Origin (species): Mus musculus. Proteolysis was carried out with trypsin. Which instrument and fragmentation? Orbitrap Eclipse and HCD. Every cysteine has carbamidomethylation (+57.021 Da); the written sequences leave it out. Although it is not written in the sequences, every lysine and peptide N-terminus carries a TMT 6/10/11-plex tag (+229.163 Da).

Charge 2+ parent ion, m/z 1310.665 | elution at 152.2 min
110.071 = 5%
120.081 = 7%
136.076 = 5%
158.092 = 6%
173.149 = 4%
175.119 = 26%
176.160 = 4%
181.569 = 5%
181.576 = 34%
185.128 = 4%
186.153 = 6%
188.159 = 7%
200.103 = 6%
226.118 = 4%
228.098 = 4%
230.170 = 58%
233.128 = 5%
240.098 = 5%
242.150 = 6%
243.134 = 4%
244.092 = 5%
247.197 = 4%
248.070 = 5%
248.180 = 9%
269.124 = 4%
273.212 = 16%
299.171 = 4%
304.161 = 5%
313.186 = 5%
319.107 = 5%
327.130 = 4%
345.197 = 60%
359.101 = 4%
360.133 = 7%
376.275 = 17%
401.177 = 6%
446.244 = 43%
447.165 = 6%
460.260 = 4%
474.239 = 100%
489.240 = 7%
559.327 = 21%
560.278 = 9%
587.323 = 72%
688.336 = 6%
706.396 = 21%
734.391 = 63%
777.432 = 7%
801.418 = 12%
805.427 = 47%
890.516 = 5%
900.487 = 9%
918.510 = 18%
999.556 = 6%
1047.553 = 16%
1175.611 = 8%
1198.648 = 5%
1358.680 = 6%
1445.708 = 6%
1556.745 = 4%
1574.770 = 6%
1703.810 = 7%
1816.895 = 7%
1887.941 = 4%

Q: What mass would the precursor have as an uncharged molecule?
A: Neutral mass: 2619.315 Da; formula: (m/z − 1.00728) × 2.

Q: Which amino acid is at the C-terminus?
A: Arginine [R].

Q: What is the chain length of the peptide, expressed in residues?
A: A total of 21 residues.

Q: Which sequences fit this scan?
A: {"DELFALEQSCAQVVLQAANER": "99%"}

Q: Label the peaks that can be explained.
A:
y1 175.119
y2 304.161
y4 489.240
y5 560.278
y6 688.336
y7 801.418
y8 900.487
y9 999.556
y11 1198.648
y12 1358.680
y13 1445.708
b1 345.197
b2 474.239
b3 587.323
b4 734.391
b5 805.427
b6 918.510
b7 1047.553
b8 1175.611
y1-NH3 158.092
y3-NH3 401.177
y14-NH3 1556.745
b13-NH3 1703.810
a2 446.244
a3 559.327
a4 706.396
a5 777.432
a6 890.516
internal-AL 185.128
internal-AQ 200.103
internal-LQ 242.150
internal-EL 243.134
internal-NE 244.092
internal-SC 248.070
internal-AQV 299.171
internal-LQA 313.186
internal-SCA 319.107
internal-CAQ 360.133
internal-QSCA 447.165
immonium F 120.081
whole tag 230.170

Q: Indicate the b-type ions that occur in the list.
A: b1, b2, b3, b4, b5, b6, b7 and b8.

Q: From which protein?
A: Fascin (Fscn1, Q61553), residues 251 to 271.